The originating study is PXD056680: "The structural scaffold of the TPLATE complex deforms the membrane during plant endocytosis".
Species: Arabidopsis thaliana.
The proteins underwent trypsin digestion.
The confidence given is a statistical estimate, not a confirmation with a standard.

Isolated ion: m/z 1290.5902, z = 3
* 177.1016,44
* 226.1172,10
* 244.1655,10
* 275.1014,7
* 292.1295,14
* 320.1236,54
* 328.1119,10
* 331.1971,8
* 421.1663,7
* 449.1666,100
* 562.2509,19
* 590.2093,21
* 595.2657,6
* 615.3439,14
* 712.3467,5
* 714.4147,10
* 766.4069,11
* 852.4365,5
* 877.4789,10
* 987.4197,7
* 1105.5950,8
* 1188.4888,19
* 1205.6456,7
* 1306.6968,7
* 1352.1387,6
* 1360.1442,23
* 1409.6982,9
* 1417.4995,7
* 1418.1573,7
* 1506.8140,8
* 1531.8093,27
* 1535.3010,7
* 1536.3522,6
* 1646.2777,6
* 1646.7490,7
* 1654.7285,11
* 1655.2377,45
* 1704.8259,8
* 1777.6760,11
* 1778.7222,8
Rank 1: (+57.02)-FDELPDDFDPSGRPGSFDDGDPQTTNLYVGNLSPK (35%)
Peak identities: {"y(2)": 244.1655, "y(3)": 331.1971, "y(6)": 615.3439, "y(7)": 714.4147, "y(8)": 877.4789, "y(11)": 1205.6456, "y(12)": 1306.6968, "y(14)": 1531.8093, "y(14)²⁺": 766.4069, "y(16)²⁺": 852.4365, "y(26)²⁺": 1360.1442, "b(2)": 320.1236, "b(3)": 449.1666, "b(4)": 562.2509, "a(1)": 177.1016, "a(2)": 292.1295, "a(3)": 421.1663, "int. PQ": 226.1172, "int. PDD": 328.1119, "int. PDDFD": 590.2093}